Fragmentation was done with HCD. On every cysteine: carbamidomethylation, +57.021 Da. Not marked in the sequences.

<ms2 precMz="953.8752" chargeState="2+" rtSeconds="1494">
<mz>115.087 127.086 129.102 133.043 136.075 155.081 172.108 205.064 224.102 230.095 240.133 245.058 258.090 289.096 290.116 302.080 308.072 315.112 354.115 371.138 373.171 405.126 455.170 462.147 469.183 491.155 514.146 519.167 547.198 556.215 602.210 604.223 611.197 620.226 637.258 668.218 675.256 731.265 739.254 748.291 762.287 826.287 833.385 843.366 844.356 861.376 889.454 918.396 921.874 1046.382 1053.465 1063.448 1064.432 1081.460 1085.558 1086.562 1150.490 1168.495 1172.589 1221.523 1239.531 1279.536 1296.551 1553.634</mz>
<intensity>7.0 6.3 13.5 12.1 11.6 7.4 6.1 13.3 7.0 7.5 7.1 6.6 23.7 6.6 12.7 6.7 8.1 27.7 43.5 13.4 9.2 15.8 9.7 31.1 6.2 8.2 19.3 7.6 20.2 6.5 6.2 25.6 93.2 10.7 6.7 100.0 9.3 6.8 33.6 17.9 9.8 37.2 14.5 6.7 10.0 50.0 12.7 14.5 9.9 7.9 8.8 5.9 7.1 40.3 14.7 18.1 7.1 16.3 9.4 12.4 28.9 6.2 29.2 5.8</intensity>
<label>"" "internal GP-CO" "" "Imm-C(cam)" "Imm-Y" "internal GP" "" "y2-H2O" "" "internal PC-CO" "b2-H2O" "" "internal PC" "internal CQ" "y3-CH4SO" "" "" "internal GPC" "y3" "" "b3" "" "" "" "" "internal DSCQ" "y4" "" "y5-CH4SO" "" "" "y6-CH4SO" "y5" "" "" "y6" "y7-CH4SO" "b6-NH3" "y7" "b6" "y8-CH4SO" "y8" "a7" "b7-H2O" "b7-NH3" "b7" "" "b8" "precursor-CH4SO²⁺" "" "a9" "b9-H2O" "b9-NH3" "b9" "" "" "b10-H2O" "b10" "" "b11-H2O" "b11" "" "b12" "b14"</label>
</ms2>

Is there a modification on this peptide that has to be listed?
Yes, it has oxidation on M17.

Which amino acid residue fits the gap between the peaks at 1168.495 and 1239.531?
Gap 71.036: alanine (A), residue mass 71.037.

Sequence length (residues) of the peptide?
A total of 17 residues.

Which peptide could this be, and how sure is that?
KEDSCQLGYSAGPCMGM[Oxidation] (highly likely); else KEDSCQLGYSAGPCM[Oxidation]GM (less likely)
These differ only in where the modification sits.

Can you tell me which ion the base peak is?
Ion y6 is the peak at m/z 668.218: the last 6 residues (GPCMGM), charge 1+.

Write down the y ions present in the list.
y3, y4, y5, y6, y7 and y8.